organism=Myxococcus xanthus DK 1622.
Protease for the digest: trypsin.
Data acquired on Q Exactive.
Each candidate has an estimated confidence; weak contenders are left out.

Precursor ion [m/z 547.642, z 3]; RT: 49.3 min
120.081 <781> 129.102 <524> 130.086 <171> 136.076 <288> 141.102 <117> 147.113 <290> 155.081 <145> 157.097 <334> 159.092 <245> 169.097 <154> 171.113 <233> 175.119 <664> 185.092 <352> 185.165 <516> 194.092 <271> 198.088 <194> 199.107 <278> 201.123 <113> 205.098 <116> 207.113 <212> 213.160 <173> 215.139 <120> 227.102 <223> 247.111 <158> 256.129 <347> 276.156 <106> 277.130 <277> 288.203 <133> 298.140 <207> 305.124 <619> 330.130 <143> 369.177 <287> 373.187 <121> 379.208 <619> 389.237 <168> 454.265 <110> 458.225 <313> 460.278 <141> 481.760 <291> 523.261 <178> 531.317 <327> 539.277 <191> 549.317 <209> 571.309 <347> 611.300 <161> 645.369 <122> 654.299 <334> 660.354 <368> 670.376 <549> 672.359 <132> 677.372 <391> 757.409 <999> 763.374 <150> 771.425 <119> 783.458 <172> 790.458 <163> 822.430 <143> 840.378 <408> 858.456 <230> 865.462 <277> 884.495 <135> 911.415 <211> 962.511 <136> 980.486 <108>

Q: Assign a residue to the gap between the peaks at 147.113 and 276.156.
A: Observed difference: 129.043. Matching residue: glutamate (E). Residue mass: 129.043.

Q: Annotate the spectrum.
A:
m/z 129.102: y1-H2O
m/z 130.086: y1-NH3
m/z 147.113: y1
m/z 185.165: a2
m/z 213.160: b2
m/z 276.156: y2
m/z 298.140: int(PEA)
m/z 330.130: int(DDV)
m/z 369.177: int(PEAA)
m/z 379.208: y7^2
m/z 389.237: y3
m/z 458.225: int(VKDD)
m/z 460.278: y4
m/z 531.317: y5
m/z 571.309: b5
m/z 611.300: int(PEAALE)
m/z 660.354: y6
m/z 670.376: b6
m/z 757.409: y7
m/z 783.458: b7
m/z 858.456: y8

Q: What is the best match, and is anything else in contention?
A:
1. LVKDDVITPEAALEK	very high

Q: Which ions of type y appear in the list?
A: y1, y2, y3, y4, y5, y6, y7 and y8.

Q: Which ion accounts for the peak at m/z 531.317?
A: m/z 531.317 is due to y5, that is, the last 5 residues (AALEK), charge 1+.

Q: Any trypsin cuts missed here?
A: 1 left uncut: after K3.

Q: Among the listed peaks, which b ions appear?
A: b2, b5, b6 and b7.